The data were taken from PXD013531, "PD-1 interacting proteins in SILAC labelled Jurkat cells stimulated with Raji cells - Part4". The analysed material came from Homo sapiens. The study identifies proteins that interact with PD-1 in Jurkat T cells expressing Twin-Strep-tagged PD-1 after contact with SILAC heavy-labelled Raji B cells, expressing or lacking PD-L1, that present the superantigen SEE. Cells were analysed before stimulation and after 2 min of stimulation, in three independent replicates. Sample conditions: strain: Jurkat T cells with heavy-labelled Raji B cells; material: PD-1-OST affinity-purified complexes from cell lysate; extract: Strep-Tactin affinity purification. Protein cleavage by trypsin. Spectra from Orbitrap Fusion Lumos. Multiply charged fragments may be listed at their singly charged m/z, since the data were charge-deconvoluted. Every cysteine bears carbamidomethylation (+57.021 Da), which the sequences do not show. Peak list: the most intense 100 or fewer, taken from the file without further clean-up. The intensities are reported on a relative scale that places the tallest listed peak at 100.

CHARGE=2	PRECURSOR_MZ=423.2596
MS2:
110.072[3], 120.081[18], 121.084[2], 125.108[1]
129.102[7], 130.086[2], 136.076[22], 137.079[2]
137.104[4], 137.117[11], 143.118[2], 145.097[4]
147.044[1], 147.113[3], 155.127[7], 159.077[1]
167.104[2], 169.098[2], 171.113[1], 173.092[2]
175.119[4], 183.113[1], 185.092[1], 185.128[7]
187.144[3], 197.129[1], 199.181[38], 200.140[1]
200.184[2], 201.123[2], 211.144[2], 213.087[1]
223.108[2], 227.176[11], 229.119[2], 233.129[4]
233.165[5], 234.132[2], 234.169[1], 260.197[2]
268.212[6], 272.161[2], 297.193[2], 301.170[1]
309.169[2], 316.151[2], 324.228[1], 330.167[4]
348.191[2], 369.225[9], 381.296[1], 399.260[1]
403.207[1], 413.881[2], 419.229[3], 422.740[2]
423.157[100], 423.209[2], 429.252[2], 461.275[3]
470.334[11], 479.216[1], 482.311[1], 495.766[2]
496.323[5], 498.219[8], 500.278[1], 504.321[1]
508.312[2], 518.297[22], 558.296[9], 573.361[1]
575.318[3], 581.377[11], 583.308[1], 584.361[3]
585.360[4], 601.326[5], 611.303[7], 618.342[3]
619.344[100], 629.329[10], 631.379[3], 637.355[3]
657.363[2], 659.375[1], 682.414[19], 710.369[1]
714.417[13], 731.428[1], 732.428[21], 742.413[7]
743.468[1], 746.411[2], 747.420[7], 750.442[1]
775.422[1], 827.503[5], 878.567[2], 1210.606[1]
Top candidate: LLTGLYR(+10.01)
Conf.: 0.99
Modifications: a heavy SILAC label on R7 | Chemical formula: C33[13C]6H66N6[15N]4O10 | Theoretical neutral mass: 844.5046 Da | Precursor error: +0.0 ppm | Explained intensity: 39% | Cleavages seen: 6 of 6 | From protein: Signal recognition particle receptor subunit beta (SRPRB, Q9Y5M8) | Residues: 84-90 | Neutral mass: 844.505 Da | Order not shown by the fragments: none
Annotated peaks: immonium Y at 136.076, immonium Y isotope at 137.079, internal GL-CO at 143.118, internal TG at 159.077, internal GL at 171.113, y1 at 185.128, a2 at 199.181, a2 isotope at 200.184, b2 at 227.176, internal LTG at 272.161, y5-H2O²⁺ at 301.170, y2 at 348.191, y3 at 461.275, y4 at 518.297, y5 at 619.344, y6-H2O at 714.417, y6 at 732.428